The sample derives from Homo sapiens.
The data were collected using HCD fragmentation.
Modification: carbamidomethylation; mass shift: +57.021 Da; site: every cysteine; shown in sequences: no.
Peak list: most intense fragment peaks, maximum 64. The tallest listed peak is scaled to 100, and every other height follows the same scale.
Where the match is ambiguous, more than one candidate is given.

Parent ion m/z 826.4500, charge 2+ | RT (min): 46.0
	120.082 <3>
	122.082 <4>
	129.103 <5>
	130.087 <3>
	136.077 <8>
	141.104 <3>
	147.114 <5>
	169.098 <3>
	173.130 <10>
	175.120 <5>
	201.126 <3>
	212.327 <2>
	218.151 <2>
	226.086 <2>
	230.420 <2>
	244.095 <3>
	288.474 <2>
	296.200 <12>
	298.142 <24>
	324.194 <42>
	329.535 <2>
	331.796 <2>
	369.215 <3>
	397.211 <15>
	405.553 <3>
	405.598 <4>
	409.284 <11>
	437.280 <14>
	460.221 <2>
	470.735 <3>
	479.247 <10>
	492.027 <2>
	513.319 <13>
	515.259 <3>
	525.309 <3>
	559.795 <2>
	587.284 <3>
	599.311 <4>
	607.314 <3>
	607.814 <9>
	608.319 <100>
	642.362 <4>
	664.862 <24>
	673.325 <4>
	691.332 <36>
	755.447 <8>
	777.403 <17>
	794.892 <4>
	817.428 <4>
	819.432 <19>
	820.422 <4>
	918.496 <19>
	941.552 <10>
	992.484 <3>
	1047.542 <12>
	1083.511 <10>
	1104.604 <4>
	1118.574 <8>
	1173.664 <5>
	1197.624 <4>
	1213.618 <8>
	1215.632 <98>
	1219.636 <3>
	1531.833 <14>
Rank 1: (pyro)-QLVLPAEVKPDSSSAK - probable
PTMs: cyclisation to pyroglutamate on the N-terminus
Molecular formula: C73H122N18O25
Error: +1.6 ppm
Matched intensity: 72%
Taxon: Homo sapiens
Measured neutral mass: 1650.885 Da
Peak identities:
* 129.103 = y1-H2O
* 130.087 = y1-NH3
* 141.104 = internal PA-CO
* 147.114 = y1
* 169.098 = internal PA
* 201.126 = y2-NH3
* 218.151 = y2
* 296.200 = a3
* 298.142 = internal PAE
* 324.194 = b3
* 397.211 = internal PAEV
* 409.284 = a4
* 437.280 = b4
* 479.247 = y5
* 525.309 = internal PAEVK
* 559.795 = y11++
* 599.311 = y12-H2O++
* 608.319 = y12++
* 664.862 = y13++
* 673.325 = y7-H2O
* 691.332 = y7
* 819.432 = y8
* 918.496 = y9
* 1047.542 = y10
* 1118.574 = y11
* 1173.664 = b11
* 1197.624 = y12-H2O
* 1215.632 = y12